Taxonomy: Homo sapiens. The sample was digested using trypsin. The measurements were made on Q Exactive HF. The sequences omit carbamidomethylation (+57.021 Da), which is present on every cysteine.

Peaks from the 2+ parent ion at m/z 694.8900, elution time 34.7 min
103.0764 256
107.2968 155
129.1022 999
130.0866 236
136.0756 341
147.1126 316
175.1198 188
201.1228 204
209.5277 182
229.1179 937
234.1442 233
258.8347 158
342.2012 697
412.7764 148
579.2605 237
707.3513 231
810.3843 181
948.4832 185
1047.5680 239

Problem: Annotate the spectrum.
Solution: 129.10 y1-H2O, 130.09 y1-NH3, 147.11 y1, 201.12 a2, 229.12 b2, 234.14 y2, 342.20 b3, 579.26 y5, 707.35 y6, 1047.57 y9

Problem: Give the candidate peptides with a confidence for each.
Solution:
* VELVQLKSEESK | 90%

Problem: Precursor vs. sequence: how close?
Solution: Calc. m/z 694.8852, error +6.9 ppm.

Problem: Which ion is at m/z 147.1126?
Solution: The peak at m/z 147.1126 comes from y1, that is, the last residue (K), charge 1+.

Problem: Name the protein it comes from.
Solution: cGMP-dependent protein kinase 1 (PRKG1, Q13976), residues 374 to 385.